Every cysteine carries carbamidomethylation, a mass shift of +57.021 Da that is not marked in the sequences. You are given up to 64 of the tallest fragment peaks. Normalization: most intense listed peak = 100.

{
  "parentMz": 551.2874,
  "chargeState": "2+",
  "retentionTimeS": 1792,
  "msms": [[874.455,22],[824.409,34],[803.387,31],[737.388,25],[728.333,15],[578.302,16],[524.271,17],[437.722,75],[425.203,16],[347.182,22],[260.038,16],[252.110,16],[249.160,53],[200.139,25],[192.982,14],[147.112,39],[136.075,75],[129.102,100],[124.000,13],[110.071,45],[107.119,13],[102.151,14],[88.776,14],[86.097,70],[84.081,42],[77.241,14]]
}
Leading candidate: NLHNVVYDK (confidence 0.99)
Chemical formula: C49H76N14O15 | Error: -1.1 ppm | Explained intensity: 72% | Bonds covered: 5 of 8 | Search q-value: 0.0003 | Taxon: Bacillus atrophaeus | Observed mass: 1100.560 Da
Peak annotations:
* 84.081 = K-NH3 immonium
* 86.097 = L/I immonium
* 110.071 = H immonium
* 129.102 = y1-H2O
* 136.075 = Y immonium
* 147.112 = y1
* 200.139 = a2
* 252.110 = int HN
* 347.182 = b3-H2O
* 425.203 = y3
* 437.722 = y7++
* 524.271 = y4
* 578.302 = b5
* 737.388 = y6
* 874.455 = y7

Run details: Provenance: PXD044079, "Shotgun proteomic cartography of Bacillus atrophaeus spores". Sample species: Bacillus atrophaeus ATCC 9372. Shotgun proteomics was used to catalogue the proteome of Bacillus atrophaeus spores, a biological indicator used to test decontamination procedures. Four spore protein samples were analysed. The proteins had been digested by trypsin. Tandem mass spectra were obtained on Q Exactive HF.